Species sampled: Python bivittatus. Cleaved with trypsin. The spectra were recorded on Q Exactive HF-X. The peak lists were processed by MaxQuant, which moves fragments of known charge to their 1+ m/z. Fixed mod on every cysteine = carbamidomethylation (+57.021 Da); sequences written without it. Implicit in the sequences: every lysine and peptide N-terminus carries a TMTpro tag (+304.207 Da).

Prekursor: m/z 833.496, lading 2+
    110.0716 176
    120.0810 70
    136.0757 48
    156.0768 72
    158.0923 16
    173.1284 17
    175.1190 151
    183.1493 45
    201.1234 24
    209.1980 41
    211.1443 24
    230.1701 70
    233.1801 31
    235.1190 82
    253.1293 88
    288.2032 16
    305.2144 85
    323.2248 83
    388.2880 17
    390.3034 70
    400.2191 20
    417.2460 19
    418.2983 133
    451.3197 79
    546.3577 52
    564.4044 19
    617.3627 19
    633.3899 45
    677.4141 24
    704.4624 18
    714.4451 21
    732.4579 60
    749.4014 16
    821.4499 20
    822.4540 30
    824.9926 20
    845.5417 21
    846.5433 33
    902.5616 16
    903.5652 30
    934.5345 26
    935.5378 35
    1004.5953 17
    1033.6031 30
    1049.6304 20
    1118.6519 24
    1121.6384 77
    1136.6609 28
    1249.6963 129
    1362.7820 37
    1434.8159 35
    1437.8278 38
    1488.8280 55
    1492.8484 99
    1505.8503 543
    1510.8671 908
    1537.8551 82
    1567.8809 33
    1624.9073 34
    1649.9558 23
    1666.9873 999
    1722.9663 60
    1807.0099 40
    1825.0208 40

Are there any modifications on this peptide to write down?
None.

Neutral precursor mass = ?
M = (m/z − 1.00728) × 2 = 1664.977 Da.

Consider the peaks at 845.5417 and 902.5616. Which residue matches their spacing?
The gap is 57.0199, which matches glycine (G), residue mass 57.0215.

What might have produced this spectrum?
LQSVLGFSILER, 0.99

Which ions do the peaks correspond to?
175.1190 = y(1) | 417.2460 = y(3) | 617.3627 = y(5) | 821.4499 = y(7) | 934.5345 = y(8) | 1033.6031 = y(9) | 418.2983 = b(1) | 546.3577 = b(2) | 633.3899 = b(3) | 732.4579 = b(4) | 845.5417 = b(5) | 902.5616 = b(6) | 1049.6304 = b(7) | 1136.6609 = b(8) | 158.0923 = y(1)-NH3 | 400.2191 = y(3)-NH3 | 714.4451 = b(4)-H2O | 1118.6519 = b(8)-H2O | 390.3034 = a(1) | 704.4624 = a(4) | 120.0810 = imm. F | 305.2144 = whole tag

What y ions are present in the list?
y1, y3, y5, y7, y8 and y9.